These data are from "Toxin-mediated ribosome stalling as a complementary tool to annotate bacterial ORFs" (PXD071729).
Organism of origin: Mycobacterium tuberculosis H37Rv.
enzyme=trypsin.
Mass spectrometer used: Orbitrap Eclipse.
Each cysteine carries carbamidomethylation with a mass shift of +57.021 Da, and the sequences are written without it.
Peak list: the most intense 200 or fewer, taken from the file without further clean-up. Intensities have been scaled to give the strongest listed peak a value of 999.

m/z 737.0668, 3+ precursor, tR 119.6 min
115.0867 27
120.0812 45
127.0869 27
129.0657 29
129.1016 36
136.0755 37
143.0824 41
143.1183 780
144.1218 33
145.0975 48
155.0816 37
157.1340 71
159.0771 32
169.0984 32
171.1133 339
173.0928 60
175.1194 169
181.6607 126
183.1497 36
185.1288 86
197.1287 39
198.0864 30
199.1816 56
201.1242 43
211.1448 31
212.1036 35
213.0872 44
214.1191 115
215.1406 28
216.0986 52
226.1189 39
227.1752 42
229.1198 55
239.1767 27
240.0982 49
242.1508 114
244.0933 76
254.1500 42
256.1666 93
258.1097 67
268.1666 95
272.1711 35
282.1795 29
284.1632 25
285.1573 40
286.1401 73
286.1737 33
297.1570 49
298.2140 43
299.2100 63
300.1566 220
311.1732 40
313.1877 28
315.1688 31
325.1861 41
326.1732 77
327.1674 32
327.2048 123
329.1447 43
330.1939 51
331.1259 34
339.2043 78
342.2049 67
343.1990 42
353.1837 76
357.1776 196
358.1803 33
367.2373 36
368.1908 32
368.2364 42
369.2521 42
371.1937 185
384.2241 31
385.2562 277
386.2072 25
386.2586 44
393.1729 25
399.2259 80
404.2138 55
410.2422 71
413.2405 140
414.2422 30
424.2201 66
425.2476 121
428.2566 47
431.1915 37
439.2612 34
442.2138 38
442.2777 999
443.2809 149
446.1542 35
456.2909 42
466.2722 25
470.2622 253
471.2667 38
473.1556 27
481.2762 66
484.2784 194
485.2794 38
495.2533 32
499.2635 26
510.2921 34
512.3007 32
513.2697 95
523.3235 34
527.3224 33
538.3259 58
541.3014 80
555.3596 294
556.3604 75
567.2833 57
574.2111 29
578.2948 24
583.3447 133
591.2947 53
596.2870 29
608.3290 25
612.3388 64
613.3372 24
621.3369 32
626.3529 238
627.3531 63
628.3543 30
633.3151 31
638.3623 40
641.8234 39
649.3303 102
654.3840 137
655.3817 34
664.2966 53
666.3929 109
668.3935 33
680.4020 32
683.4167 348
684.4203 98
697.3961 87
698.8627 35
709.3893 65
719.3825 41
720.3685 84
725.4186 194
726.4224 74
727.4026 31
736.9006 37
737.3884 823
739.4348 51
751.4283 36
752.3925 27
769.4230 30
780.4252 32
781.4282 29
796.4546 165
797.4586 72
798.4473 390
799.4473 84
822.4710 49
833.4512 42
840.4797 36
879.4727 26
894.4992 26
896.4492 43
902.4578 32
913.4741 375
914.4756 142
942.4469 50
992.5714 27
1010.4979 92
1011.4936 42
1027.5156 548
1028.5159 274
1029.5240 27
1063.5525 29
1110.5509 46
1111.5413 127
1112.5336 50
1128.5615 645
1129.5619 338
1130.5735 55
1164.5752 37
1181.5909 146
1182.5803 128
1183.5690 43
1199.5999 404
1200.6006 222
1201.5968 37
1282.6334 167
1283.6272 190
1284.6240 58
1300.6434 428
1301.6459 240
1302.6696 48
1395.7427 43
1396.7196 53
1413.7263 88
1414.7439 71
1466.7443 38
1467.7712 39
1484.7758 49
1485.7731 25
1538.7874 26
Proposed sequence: AVADLIAAALTATNDDQLGPLR (prob. 99%)
PTMs: none
Monoisotopic mass: 2208.1750 Da
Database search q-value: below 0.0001
Protein match: Serine hydroxymethyltransferase 2 (glyA2, P9WGI7)
Location: 385-406
Organism: Mycobacterium tuberculosis
Observed mass: 2208.179 Da
Fragment ions:
175.1194 y1
385.2562 y3
442.2777 y4
555.3596 y5
683.4167 y6
798.4473 y7
913.4741 y8
1027.5156 y9
1128.5615 y10
1199.5999 y11
1300.6434 y12
1413.7263 y13
1484.7758 y14
171.1133 b2
242.1508 b3
357.1776 b4
470.2622 b5
583.3447 b6
654.3840 b7
725.4186 b8
796.4546 b9
425.2476 y4-NH3
666.3929 y6-NH3
780.4252 y7-H2O
896.4492 y8-NH3
1010.4979 y9-NH3
1110.5509 y10-H2O
1111.5413 y10-NH3
1181.5909 y11-H2O
591.2947 y11-H2O++
1282.6334 y12-H2O
1283.6272 y12-NH3
641.8234 y12-H2O++
1395.7427 y13-H2O
1396.7196 y13-NH3
698.8627 y13-NH3++
1466.7443 y14-H2O
1538.7874 y15-NH3
992.5714 b11-H2O
143.1183 a2
115.0867 int(AA-CO)
127.0869 int(GP-CO)
143.0824 int(AA)
145.0975 int(TA-CO)
155.0816 int(GP)
157.1340 int(IA-CO)
173.0928 int(TA)
183.1497 int(PL-CO)
185.1288 int(IA)
197.1287 int(LT-H2O)
198.0864 int(TN-H2O)
199.1816 int(LI-CO)
201.1242 int(DL-CO)
211.1448 int(PL)
214.1191 int(AAA)
215.1406 int(LT)
216.0986 int(TN)
227.1752 int(LI)
229.1198 int(DL)
244.0933 int(DQ)
256.1666 int(IAA)
268.1666 int(LGP)
286.1401 int(VAD)
286.1737 int(ALT)
298.2140 int(LIA)
300.1566 int(ADL)
327.2048 int(IAAA)
331.1259 int(TND)
342.2049 int(DLI)
369.2521 int(LIAA)
399.2259 int(VADL)
413.2405 int(ADLI)
446.1542 int(TNDD)
144.1218 a2 iso1
358.1803 b4 iso1
386.2586 y3 iso1
414.2422 int(ADLI) iso1
443.2809 y4 iso1
471.2667 b5 iso1
556.3604 y5 iso1
655.3817 b7 iso1
684.4203 y6 iso1
726.4224 b8 iso1
781.4282 y7-H2O iso1
797.4586 b9 iso1
799.4473 y7 iso1
914.4756 y8 iso1
1011.4936 y9-NH3 iso1
1028.5159 y9 iso1
1029.5240 y9 iso2
1129.5619 y10 iso1
1130.5735 y10 iso2
1200.6006 y11 iso1
1201.5968 y11 iso2
1284.6240 y12-NH3 iso1
1301.6459 y12 iso1
1485.7731 y14 iso1